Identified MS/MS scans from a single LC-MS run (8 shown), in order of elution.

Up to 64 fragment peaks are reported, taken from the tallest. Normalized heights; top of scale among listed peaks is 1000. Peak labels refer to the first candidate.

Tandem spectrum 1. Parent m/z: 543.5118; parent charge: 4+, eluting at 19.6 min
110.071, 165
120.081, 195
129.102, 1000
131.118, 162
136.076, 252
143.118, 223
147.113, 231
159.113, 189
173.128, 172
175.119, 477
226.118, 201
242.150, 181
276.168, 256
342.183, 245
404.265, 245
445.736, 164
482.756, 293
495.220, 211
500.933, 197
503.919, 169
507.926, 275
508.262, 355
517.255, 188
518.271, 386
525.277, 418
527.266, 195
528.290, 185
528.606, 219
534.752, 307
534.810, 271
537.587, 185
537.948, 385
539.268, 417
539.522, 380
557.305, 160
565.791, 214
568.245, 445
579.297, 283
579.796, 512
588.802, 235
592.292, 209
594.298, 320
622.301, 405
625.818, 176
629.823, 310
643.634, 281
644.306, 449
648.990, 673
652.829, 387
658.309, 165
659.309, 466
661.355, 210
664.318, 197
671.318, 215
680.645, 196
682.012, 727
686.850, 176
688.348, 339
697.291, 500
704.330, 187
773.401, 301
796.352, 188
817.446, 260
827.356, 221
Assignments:
147.113 → y1 +K
568.245 → y5
697.291 → y6 +E
796.352 → y7 +V
342.183 → b3 +RGQ
445.736 → b9 2+
588.802 → b12 2+ +QGT
652.829 → b13 2+ +Q
688.348 → b14 2+ +A
129.102 → y1-H2O
579.796 → b12-H2O 2+
644.306 → b13-NH3 2+
110.071 → immonium H
Rank 1: RGQVPGHASQGTQAVESSC(+57.02)SK [strong, 90%]
Modified residues: carbamidomethylation on C19
Calculated mass: 2170.0185 Da
Precursor error: -0.2 ppm
Matched intensity: 26%
Order taken from the database: R1-Q3, V4-S9, Q10-T12, S17-S20

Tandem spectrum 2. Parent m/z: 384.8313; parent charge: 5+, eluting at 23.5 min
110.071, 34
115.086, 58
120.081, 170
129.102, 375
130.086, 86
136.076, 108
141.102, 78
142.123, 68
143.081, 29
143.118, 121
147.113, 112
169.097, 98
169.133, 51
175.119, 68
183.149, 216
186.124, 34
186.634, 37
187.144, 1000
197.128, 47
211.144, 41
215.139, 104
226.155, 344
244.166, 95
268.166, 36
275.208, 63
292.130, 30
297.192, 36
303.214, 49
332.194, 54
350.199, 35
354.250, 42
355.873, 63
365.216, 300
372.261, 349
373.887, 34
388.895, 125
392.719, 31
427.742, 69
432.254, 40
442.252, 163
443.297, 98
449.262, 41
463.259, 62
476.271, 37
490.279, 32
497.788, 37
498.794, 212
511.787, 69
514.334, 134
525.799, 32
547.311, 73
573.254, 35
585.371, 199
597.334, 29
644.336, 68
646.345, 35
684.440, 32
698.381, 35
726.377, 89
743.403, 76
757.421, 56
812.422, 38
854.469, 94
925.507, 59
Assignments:
147.113 → y1 +K
275.208 → y2 +K
372.261 → y3 +P
186.634 → y3 2+
443.297 → y4 +A
514.334 → y5 +A
585.371 → y6 +A
684.440 → y7 +V
215.139 → b2 +TI
129.102 → y1-H2O
130.086 → y1-NH3
354.250 → y3-H2O
197.128 → b2-H2O
525.799 → b9-H2O 2+
187.144 → a2
268.166 → internal-PAV
297.192 → internal-KPA
597.334 → internal-PITRE
726.377 → internal-PITREE
Rank 1: TIPITREEKPAVAAAPKK [strong, 90%]
Modified residues: none
Calculated mass: 1919.1204 Da
Precursor error: -0.1 ppm
Matched intensity: 44%
Order taken from the database: T1-I2, P3-A11

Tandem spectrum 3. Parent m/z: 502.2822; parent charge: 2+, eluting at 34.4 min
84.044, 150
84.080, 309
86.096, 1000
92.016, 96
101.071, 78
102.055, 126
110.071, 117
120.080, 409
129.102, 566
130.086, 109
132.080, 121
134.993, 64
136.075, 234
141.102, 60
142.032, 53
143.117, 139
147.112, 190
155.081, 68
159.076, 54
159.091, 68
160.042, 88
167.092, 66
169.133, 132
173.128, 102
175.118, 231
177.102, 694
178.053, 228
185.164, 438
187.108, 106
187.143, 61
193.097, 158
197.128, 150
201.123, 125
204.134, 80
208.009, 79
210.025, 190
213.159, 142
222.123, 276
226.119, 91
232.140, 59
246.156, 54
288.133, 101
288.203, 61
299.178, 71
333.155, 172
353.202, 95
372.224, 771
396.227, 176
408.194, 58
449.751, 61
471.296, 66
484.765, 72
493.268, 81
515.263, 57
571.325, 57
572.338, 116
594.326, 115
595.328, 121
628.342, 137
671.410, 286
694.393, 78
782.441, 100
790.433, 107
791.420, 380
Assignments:
175.118 → y1 +R
232.140 → y2 +G
571.325 → y5 +PLE
628.342 → y6 +G
213.159 → b2 +VL
185.164 → a2
84.044 → immonium E-H2O
86.096 → immonium L/I
102.055 → immonium E
136.075 → immonium Y
Rank 1: VLYGPLEGR [very strong, 98%]
Modified residues: none
Calculated mass: 1002.5498 Da
Precursor error: +0.0 ppm
Matched intensity: 24%
Order taken from the database: V1-L2, P5-E7

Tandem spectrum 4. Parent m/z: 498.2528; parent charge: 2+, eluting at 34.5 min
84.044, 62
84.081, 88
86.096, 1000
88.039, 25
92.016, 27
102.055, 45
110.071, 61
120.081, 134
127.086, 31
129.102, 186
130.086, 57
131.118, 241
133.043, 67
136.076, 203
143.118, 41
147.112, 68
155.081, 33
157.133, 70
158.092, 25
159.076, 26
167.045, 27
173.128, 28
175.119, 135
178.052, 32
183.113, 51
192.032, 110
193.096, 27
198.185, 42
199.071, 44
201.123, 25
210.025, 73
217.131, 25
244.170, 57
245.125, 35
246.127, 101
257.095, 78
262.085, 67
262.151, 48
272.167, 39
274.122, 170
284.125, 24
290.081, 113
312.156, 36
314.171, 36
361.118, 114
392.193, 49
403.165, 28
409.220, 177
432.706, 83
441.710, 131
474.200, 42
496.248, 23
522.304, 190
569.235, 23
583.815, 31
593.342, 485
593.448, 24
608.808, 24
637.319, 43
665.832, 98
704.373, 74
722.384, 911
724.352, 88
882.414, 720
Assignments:
175.119 → y1 +R
262.151 → y2 +S
409.220 → y3 +F
522.304 → y4 +L
593.342 → y5 +A
722.384 → y6 +E
882.414 → y7 +C(+57.02)
441.710 → y7 2+
274.122 → b2 +IC(+57.02)
403.165 → b3 +E
474.200 → b4 +A
158.092 → y1-NH3
245.125 → y2-NH3
392.193 → y3-NH3
704.373 → y6-H2O
432.706 → y7-H2O 2+
246.127 → a2
262.085 → internal-C(+57.02)E-CO
290.081 → internal-C(+57.02)E
314.171 → internal-EAL
361.118 → internal-C(+57.02)EA
84.044 → immonium E-H2O
86.096 → immonium L/I
102.055 → immonium E
120.081 → immonium F
133.043 → immonium C(cam)
Rank 1: IC(+57.02)EALFSR [very strong, 99%]
Modified residues: carbamidomethylation on C2
Calculated mass: 994.4906 Da
Precursor error: +0.4 ppm
Matched intensity: 69%
Order taken from the database: none

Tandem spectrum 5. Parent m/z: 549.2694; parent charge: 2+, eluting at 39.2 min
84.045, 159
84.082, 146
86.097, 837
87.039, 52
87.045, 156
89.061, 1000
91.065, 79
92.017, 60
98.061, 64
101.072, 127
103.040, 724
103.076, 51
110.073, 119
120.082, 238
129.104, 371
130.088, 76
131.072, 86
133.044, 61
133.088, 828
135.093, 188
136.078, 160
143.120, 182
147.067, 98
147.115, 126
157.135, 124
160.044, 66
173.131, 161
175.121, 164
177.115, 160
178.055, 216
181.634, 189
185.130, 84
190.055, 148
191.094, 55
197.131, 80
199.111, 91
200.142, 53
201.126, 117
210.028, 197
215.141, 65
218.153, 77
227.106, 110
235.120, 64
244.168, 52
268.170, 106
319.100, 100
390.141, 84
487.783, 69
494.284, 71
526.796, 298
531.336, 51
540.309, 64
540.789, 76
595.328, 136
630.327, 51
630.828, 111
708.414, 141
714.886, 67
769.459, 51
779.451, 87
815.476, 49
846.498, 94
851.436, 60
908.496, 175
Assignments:
175.121 → y1 +R
494.284 → y4 +FTA
595.328 → y5 +T
708.414 → y6 +I
779.451 → y7 +A
908.496 → y8 +E
190.055 → b1 +(+42.01)-M(+15.99)
319.100 → b2 +E
390.141 → b3 +A
84.045 → immonium E-H2O
86.097 → immonium L/I
120.082 → immonium F
Rank 1: (+42.01)-M(+15.99)EAITFTAR [very strong, 99%]
Modified residues: acetylation on the N-terminus and oxidation on M1
Calculated mass: 1096.5223 Da
Precursor error: +1.8 ppm
Matched intensity: 23%
Order taken from the database: F6-A8

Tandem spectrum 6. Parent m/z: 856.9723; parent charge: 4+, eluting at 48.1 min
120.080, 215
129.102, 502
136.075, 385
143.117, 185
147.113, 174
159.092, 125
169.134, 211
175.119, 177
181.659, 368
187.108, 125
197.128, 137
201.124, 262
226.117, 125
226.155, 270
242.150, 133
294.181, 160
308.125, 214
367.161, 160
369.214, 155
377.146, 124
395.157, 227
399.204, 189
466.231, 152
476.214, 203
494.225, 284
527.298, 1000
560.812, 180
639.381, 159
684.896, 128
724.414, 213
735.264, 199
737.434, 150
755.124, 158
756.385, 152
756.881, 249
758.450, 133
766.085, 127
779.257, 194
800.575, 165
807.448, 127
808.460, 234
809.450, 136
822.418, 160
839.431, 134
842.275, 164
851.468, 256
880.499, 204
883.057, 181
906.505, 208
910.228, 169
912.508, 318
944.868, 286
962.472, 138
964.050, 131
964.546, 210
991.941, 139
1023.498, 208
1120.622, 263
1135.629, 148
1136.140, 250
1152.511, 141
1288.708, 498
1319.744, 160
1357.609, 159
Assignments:
147.113 → y1 +K
527.298 → y4 +PPW
737.434 → y6 +PL
1120.622 → y11
560.812 → y11 2+
1288.708 → y13 +PA
851.468 → y17 2+
964.050 → y19 2+ +PK
1135.629 → y22 2+ +PFV
1319.744 → y26 2+
912.508 → y27 3+ +P
944.868 → y28 3+ +P
187.108 → b2 +VS
494.225 → b5 +SGY
129.102 → y1-H2O
906.505 → y18-H2O 2+
476.214 → b5-H2O
466.231 → a5
169.134 → internal-VP-CO
197.128 → internal-VP
226.117 → internal-APG
226.155 → internal-PK
294.181 → internal-VPP
308.125 → internal-SGY
369.214 → internal-PVAT
395.157 → internal-SSGY
639.381 → internal-PKPSTK
120.080 → immonium F
136.075 → immonium Y
159.092 → immonium W
964.546 → y19 2+ isotope
1136.140 → y22 2+ isotope
Rank 1: VSSGYVPPPVATPFVPKPSTKPAPGGTAPLPPWK [strong, 90%]
Modified residues: none
Calculated mass: 3423.8595 Da
Precursor error: +0.2 ppm
Matched intensity: 58%
Order taken from the database: V1-S2, S3-Y5, P9-T12, P13-V15, P16-K17, P18-K21, P22-A23, P24-A28, P29-L30, P31-W33

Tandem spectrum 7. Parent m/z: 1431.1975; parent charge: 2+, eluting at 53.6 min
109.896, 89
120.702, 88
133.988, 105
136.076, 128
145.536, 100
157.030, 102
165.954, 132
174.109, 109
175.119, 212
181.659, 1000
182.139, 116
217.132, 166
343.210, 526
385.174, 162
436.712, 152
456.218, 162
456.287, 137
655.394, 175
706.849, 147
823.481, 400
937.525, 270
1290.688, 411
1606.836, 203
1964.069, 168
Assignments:
175.119 → y1 +R
343.210 → y3 +PA
456.287 → y4 +L
655.394 → y6 +AQ
823.481 → y8 +PA
937.525 → y9 +N
1290.688 → y12 +PQQ
385.174 → b4-H2O
136.076 → immonium Y
Rank 1: SVTDYDFAPFLNNSPQQNPAAQLPAR [strong, 90%]
Modified residues: none
Calculated mass: 2860.3780 Da
Precursor error: +0.8 ppm
Matched intensity: 46%
Order taken from the database: S1-S14, P15-Q17, P19-A20, A21-Q22, P24-A25

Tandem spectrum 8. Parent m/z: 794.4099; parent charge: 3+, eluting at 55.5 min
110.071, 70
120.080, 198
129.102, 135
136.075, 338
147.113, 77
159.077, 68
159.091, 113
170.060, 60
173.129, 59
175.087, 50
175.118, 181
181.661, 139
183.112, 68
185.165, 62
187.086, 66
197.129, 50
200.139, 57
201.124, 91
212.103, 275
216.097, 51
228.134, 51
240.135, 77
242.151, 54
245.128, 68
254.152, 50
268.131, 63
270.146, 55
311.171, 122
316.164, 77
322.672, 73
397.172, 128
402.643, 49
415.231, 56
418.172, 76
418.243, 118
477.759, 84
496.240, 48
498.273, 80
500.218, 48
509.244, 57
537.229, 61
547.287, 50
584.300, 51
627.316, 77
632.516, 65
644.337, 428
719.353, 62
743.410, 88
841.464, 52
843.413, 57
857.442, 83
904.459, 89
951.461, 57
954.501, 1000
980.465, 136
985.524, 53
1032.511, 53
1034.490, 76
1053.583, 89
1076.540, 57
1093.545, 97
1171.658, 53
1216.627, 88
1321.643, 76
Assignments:
175.118 → y1 +R
418.243 → y4 +GSV
547.287 → y5 +E
644.337 → y6 +P
322.672 → y6 2+
743.410 → y7 +V
857.442 → y8 +N
954.501 → y9 +P
477.759 → y9 2+
1053.583 → y10 +V
1216.627 → y11 +Y
159.077 → b2 +AS
537.229 → b5 +SQY
951.461 → b9
627.316 → y6-NH3
1034.490 → b10-H2O
173.129 → internal-VT-CO
183.112 → internal-VT-H2O
197.129 → internal-VP
201.124 → internal-VT
212.103 → internal-PN
216.097 → internal-SQ
245.128 → internal-PF
311.171 → internal-VPN
316.164 → internal-PFA
120.080 → immonium F
136.075 → immonium Y
Rank 1: ASSQYPFAVTLYVPNVPEGSVR [very strong, 99%]
Modified residues: none
Calculated mass: 2380.2063 Da
Precursor error: +0.7 ppm
Matched intensity: 61%
Order taken from the database: A1-S2, S3-Y5, P6-V9, T10-L11, G19-V21

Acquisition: Organism: Mus musculus. Experimental condition: material: keratinocytes; genotype: Cre-inducible TurboID-MAP3K1 transgenic. The digestion used trypsin. Acquisition: HCD on Orbitrap Eclipse.